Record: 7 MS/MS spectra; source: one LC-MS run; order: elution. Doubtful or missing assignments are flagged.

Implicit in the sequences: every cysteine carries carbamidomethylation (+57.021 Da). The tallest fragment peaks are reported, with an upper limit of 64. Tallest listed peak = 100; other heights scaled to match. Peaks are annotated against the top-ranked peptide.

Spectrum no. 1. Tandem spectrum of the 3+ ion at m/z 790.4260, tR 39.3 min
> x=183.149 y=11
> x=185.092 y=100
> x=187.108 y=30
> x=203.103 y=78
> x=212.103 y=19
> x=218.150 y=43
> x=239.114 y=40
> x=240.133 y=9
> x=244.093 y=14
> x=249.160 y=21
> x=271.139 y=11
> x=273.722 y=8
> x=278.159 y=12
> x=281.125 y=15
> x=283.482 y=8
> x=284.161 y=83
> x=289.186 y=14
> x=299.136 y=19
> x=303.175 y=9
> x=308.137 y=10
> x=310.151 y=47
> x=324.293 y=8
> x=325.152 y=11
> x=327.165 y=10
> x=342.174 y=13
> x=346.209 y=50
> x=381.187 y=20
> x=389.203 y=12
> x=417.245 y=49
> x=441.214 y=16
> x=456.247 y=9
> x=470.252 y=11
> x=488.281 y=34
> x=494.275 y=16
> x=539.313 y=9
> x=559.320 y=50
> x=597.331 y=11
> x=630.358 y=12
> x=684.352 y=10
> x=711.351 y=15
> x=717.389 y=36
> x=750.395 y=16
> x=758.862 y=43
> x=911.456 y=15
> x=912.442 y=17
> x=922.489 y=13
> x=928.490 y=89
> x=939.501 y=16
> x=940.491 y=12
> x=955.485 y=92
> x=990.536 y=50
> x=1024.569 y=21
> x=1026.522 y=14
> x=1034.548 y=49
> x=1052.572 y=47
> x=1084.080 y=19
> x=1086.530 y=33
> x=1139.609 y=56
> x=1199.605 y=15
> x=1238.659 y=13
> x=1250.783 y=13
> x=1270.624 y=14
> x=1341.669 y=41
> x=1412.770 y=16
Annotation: y2+ +AK at 218.150, y3+ +A at 289.186, y4+ +G at 346.209, y5+ +A at 417.245, y6+ +A at 488.281, y7+ +A at 559.320, y8+ +A at 630.358, y9+ +S at 717.389, y11+ +PN at 928.490, y21++ at 990.536, b2+ +TT at 203.103, b4+ +VS at 389.203, y11-NH3+ at 911.456, b2-H2O+ at 185.092, b3-H2O+ at 284.161, internal VS at 187.108, internal PN at 212.103, internal AAAG at 271.139, internal PNS-H2O at 281.125, internal PNS at 299.136, internal PASSL at 456.247
Putative peptide: TTVSPLTERPASSLPNSAAAAGAAK picked at isotope +1
Assignment confidence: 90%
Alternative assignments: nothing close

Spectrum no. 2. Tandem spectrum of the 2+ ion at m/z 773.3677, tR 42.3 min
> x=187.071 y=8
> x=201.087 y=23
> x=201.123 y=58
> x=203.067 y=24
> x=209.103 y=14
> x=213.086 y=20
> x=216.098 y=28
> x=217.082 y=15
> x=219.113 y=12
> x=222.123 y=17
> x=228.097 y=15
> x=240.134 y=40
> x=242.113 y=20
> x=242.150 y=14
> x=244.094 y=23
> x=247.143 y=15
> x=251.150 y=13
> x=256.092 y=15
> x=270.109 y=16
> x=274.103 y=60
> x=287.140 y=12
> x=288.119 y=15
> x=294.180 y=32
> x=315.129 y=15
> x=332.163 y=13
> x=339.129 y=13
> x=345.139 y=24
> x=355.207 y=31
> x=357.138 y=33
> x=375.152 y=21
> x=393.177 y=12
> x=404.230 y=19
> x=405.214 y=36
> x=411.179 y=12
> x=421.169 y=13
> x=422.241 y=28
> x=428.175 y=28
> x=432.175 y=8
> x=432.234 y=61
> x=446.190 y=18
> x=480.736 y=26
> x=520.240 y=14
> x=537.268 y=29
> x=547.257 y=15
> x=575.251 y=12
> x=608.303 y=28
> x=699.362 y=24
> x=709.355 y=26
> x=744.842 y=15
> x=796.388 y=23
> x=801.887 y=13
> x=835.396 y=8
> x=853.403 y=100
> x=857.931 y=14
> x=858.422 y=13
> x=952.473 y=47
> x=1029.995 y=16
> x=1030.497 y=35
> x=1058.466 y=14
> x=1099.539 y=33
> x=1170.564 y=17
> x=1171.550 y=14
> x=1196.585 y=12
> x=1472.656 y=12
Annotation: y2+ +FK at 294.180, y3+ +Q at 422.241, y4+ +D at 537.268, y5+ +A at 608.303, y6+ +T at 709.355, y7+ +S at 796.388, y8+ +G at 853.403, y9+ +V at 952.473, y10+ +F at 1099.539, y11+ +A at 1170.564, b4+ at 375.152, b5+ +A at 446.190, y3-H2O+ at 404.230, y3-NH3+ at 405.214, y4-NH3+ at 520.240, y8-H2O+ at 835.396, b3-H2O+ at 242.113, b4-H2O+ at 357.138, b5-H2O+ at 428.175, b6-H2O+ at 575.251, internal ASD-H2O at 256.092, internal TAD-H2O at 270.109, internal ASD at 274.103, internal TAD at 288.119, internal ADQ at 315.129, internal ASDA at 345.139, internal SDAF at 421.169
Putative peptide: TASDAFVGSTADQFK picked at isotope +1
Assignment confidence: 99%
Alternative assignments: nothing close

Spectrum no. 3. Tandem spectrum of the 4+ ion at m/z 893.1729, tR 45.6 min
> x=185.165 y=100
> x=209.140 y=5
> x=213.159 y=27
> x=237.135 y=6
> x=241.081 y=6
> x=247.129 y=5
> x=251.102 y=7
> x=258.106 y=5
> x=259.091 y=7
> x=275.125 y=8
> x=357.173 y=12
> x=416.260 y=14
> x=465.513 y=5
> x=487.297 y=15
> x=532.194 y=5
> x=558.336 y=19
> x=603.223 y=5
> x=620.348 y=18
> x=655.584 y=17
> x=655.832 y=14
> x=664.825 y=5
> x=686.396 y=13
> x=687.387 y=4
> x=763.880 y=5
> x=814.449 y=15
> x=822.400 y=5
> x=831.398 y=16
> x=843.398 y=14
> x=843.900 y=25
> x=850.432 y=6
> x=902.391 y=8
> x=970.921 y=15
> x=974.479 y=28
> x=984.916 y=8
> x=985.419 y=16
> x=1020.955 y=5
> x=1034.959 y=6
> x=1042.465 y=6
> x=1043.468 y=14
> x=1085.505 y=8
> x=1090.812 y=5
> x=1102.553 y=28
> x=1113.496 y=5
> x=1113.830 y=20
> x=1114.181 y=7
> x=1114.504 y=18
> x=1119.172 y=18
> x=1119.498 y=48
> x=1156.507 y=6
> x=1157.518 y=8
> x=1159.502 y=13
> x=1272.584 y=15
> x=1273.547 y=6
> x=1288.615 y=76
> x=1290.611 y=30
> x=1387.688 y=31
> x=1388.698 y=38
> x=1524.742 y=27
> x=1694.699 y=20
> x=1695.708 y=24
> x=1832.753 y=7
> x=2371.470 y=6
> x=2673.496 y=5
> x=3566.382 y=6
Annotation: y3+ +LQR at 416.260, y4+ +A at 487.297, y5+ +A at 558.336, y6+ +Q at 686.396, y7+ +Q at 814.449, y8+ +C at 974.479, y10+ +WQ at 1288.615, y11+ +V at 1387.688, y12+ +H at 1524.742, y13++ +H at 831.398, y16++ +FCD at 1042.465, y27+++ at 1119.172, b2+ +VI at 213.159, y9-NH3+ at 1085.505, a2+ at 185.165, internal HV-CO at 209.140, internal HV at 237.135, internal EE-H2O at 241.081, internal HH-CO at 247.129, internal EE at 259.091, internal HH at 275.125, y27+++ 13C at 1119.498, y11+ 13C at 1388.698
Putative peptide: VISTEENREANQLFCDHHVWQCQQAALQR picked at isotope +2
Assignment confidence: 75%
Alternative assignments: VISTEEN[+0.9840]REANQLFCDHHVWQCQQAALQR picked at isotope +1 - 5%
Either deamidation, or the instrument picked a heavier isotope.

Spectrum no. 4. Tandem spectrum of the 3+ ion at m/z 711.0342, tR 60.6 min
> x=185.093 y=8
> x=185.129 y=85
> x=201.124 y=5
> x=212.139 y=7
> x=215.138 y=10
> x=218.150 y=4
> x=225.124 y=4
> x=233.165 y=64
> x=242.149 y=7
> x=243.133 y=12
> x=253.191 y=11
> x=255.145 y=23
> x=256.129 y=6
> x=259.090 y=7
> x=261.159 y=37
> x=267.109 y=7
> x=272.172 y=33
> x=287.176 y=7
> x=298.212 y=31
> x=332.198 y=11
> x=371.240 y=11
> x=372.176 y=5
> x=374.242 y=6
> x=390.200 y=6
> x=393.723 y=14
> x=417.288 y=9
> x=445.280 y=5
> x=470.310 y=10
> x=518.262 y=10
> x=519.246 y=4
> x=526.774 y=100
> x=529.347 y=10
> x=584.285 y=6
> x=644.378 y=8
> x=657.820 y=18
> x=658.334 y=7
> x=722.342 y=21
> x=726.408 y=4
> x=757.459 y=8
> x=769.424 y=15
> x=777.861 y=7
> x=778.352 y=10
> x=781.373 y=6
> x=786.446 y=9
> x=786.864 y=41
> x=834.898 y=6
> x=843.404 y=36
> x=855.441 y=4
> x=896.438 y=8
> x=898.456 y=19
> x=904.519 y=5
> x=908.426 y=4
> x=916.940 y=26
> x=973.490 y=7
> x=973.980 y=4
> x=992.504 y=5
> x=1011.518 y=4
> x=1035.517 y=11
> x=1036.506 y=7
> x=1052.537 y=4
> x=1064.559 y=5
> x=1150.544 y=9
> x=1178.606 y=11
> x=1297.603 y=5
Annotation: y2+ +PR at 272.172, y3+ +V at 371.240, y4+ +V at 470.310, y6+ +CR at 786.446, y6++ at 393.723, y8+ +HE at 1052.537, y8++ at 526.774, y9++ +D at 584.285, y10++ +F at 657.820, y11++ +E at 722.342, y12++ +E at 786.864, y13++ +I at 843.404, y14++ +F at 916.940, y15++ +L at 973.490, b2+ +LA at 185.129, b3+ +L at 298.212, b4+ +F at 445.280, y2-NH3+ at 255.145, y7-NH3+ at 898.456, y8-NH3+ at 1035.517, y8-NH3++ at 518.262, y9-NH3+ at 1150.544, y10-NH3+ at 1297.603, y12-H2O++ at 777.861, y12-NH3++ at 778.352, y13-NH3++ at 834.898, y14-NH3++ at 908.426, a4+ at 417.288, internal IE-CO at 215.138, internal IE-H2O at 225.124, internal LF-CO at 233.165, internal IE at 243.133, internal EE at 259.090, internal LF at 261.159, internal HE at 267.109, internal ALF at 332.198, internal IEE at 372.176, internal LFI at 374.242, internal FIE at 390.200, internal FIEE at 519.246
Putative peptide: LALFIEEFDHECRVVPR picked at isotope +1
Assignment confidence: 99%
Alternative assignments: nothing close

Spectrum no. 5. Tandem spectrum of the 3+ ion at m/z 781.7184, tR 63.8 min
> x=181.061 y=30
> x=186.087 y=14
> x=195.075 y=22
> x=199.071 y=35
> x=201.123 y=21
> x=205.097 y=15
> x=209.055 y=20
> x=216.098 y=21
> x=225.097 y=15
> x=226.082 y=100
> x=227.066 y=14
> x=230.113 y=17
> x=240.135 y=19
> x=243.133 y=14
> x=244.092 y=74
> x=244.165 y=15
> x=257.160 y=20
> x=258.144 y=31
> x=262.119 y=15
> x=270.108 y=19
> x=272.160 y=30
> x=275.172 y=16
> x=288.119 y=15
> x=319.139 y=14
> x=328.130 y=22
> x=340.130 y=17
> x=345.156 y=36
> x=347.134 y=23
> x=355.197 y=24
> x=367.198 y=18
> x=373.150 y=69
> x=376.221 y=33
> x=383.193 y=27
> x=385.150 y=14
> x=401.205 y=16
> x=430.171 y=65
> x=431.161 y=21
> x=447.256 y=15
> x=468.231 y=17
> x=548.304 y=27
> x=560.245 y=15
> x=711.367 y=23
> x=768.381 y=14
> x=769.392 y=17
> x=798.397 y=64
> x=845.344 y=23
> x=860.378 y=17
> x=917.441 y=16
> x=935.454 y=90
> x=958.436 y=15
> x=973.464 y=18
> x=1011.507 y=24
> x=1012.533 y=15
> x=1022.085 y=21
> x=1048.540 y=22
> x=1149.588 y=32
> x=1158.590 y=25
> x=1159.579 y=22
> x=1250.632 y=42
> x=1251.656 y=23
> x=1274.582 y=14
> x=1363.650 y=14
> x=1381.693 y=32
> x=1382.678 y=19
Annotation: y2+ +QK at 275.172, y3+ +T at 376.221, y4+ +A at 447.256, y5+ +T at 548.304, y6+ +Y at 711.367, y7+ +S at 798.397, y8+ +H at 935.454, y8++ at 468.231, y9+ +I at 1048.540, y10+ +T at 1149.588, y11+ +T at 1250.632, b2+ +EN at 244.092, y2-H2O+ at 257.160, y2-NH3+ at 258.144, y8-H2O+ at 917.441, y12-H2O+ at 1363.650, b2-H2O+ at 226.082, b2-NH3+ at 227.066, b3-H2O+ at 373.150, b4-H2O+ at 430.171, b4-NH3+ at 431.161, a2+ at 216.098, internal FG at 205.097, internal HS at 225.097, internal TQ at 230.113, internal IE at 243.133, internal NF at 262.119, internal ETG-H2O at 270.108, internal TGL at 272.160, internal ETG at 288.119, internal NFG at 319.139, internal GIET at 401.205
Putative peptide: ENFGIETGLMTTIHSYTATQK picked at isotope +1
Assignment confidence: 99%
Alternative assignments: nothing close

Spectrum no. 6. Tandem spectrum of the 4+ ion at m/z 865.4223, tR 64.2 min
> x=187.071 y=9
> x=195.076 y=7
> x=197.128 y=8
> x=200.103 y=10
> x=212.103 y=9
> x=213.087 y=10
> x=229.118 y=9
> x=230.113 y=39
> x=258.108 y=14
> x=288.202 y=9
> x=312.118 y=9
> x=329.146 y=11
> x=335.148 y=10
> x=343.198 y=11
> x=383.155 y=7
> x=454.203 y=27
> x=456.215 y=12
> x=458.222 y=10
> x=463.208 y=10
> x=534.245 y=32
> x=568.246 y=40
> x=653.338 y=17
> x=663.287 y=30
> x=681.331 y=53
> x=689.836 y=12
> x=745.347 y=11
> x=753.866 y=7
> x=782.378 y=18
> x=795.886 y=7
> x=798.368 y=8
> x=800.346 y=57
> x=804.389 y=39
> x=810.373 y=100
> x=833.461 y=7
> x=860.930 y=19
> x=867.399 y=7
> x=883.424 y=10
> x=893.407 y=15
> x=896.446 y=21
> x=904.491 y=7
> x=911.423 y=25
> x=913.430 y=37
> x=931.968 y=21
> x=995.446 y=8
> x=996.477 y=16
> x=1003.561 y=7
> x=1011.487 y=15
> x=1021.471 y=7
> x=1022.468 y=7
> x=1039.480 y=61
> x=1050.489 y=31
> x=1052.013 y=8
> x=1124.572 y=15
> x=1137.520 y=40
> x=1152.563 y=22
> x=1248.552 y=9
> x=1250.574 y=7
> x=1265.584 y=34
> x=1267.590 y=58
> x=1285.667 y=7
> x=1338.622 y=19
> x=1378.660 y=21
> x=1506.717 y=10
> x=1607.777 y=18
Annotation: none
Putative peptide: no reliable match

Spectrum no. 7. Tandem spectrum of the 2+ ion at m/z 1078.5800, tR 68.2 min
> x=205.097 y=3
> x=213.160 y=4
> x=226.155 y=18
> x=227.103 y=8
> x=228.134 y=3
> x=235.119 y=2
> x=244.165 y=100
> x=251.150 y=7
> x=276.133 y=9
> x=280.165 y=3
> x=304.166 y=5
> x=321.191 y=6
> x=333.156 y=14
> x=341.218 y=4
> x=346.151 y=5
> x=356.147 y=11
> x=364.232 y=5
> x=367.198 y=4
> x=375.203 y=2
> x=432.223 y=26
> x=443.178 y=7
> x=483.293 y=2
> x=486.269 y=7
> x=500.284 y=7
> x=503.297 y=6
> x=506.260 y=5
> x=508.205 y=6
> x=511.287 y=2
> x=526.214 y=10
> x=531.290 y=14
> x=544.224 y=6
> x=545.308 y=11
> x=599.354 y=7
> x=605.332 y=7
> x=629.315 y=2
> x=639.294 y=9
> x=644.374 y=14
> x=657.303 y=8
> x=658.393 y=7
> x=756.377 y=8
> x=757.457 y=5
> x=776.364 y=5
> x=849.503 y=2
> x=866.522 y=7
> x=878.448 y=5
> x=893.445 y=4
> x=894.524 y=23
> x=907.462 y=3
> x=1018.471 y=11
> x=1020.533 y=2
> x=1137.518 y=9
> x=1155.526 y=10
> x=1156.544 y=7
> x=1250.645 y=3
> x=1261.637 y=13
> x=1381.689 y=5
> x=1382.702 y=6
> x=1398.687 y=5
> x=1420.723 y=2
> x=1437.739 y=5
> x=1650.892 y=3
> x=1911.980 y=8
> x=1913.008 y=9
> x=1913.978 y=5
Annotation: y2+ +PK at 244.165, y4+ +FD at 506.260, y5+ +V at 605.332, y11+ at 1261.637, y12+ +H at 1398.687, y13++ +L at 756.377, b3+ +VGF at 304.166, b4+ +Q at 432.223, b5+ +V at 531.290, b6+ +L at 644.374, b7+ +L at 757.457, b8+ +H at 894.524, b13+ at 1437.739, b17+ at 1911.980, y2-H2O+ at 226.155, b13-NH3+ at 1420.723, a5+ at 503.297, a8+ at 866.522, internal GF at 205.097, internal VL at 213.160, internal PE at 227.103, internal QV at 228.134, internal HP at 235.119, internal LH at 251.150, internal FQ at 276.133, internal GFQ at 333.156, internal QVL at 341.218, internal PEE at 356.147, internal LLH at 364.232, internal FQV at 375.203, internal PEES at 443.178, internal PEEST at 544.224, internal PEESTI at 657.303
Putative peptide: VGFQVLLHPEESTIVFDPK picked at isotope +1
Assignment confidence: 99%
Alternative assignments: nothing close

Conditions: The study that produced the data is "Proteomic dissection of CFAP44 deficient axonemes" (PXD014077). This one is from Leishmania mexicana MHOM/GT/2001/U1103. Recorded for this sample: strain: MHOM/GT/2001/U1103 Cas9 T7; material: flagellar skeletons (axonemes) of promastigotes; genotype: parental (Cas9 T7); extract: detergent- and salt-insoluble flagellar skeleton fraction. The enzyme used for digestion was trypsin. MS instrument: Q Exactive | fragmentation: HCD.